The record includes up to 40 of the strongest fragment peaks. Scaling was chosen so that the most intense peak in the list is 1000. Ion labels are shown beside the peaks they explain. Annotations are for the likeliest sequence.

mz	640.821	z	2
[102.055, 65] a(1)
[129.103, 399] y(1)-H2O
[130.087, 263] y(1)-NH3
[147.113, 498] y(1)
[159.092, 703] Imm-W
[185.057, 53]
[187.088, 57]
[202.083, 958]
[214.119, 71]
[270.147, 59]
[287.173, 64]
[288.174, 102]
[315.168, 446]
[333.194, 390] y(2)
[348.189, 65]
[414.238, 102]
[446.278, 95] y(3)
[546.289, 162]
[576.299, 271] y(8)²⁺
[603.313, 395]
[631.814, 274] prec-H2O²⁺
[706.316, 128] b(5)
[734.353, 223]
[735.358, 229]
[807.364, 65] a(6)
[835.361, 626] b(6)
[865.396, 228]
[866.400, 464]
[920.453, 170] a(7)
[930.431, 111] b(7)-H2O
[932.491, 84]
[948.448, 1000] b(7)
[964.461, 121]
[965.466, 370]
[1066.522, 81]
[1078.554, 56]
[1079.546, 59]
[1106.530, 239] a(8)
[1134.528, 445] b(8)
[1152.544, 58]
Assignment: EYRQEELWK [very strong, 99%]
Modifications: none
Molecular formula: C58H85N15O18
Theoretical neutral mass: 1279.6197 Da
Intensity explained: 56%
Bonds covered: 5 of 8
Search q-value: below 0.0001
Species: Acididesulfobacillus acetoxydans
Precursor neutral mass: 1279.627 Da
Stretches of unproven order: Y2-E5
Likely also present: SNIVMMGPTGSGK, 2+, precursor 639.82. Ions: 202.083: b(2), 315.168: b(3), 348.189: y(4), 414.238: b(4), 546.289: y(6), 603.313: y(7), 734.353: y(8), 865.396: y(9), 964.461: y(10)

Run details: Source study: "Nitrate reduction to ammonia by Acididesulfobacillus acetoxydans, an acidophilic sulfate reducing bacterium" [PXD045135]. Biological source: Acididesulfobacillus acetoxydans. The peptides result from digestion with trypsin. Fragmentation: HCD; instrument: Orbitrap Exploris 480.